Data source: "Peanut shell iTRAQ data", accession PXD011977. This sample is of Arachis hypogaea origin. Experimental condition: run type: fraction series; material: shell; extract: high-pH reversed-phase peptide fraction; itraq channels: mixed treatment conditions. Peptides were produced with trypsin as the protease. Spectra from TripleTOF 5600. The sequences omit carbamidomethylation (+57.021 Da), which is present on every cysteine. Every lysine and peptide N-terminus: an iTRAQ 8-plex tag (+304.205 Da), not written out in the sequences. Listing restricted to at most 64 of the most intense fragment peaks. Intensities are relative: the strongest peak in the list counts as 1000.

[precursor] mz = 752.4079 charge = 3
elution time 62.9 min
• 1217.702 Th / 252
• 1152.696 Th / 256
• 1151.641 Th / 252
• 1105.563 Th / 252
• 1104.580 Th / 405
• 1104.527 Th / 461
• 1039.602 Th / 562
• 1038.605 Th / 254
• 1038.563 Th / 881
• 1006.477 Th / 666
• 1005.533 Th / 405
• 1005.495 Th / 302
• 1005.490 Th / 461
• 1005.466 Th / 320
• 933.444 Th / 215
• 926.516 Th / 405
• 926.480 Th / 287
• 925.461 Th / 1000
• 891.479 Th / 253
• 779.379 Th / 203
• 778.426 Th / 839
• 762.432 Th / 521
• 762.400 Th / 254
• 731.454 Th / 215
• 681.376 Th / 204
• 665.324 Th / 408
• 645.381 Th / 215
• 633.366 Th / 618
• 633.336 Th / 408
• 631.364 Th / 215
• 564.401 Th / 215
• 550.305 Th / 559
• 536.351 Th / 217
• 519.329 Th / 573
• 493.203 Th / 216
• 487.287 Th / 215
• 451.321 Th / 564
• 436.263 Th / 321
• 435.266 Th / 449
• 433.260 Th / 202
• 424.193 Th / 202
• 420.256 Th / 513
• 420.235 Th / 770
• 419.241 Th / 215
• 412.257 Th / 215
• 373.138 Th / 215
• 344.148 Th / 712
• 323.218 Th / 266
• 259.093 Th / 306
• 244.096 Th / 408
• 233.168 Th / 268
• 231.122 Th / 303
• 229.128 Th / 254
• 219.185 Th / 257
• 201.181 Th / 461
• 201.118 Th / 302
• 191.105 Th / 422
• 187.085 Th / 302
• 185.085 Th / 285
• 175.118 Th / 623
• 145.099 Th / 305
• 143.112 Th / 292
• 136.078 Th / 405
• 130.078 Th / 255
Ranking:
- DVNEQDVLLFIDN(deam)IFR 0.98
PTMs: deamidation on N13 | Elemental formula: C95[13C]7H159N24[15N]O32 | Precursor mass error: +10.2 ppm | Share of listed intensity explained: 25% | Bond coverage: 10 of 15 | Residues the ladder does not order: V2-E4, Q5-D6, F10-I11, I14-F15
Interpreted peaks:
m/z 925.461: y7
m/z 1038.563: y8
m/z 420.235: b1
m/z 175.118: y1
m/z 550.305: y4
m/z 1005.490: b6
m/z 1104.527: b7
m/z 435.266: y3
m/z 665.324: y5
m/z 762.400: b4
m/z 1151.641: y9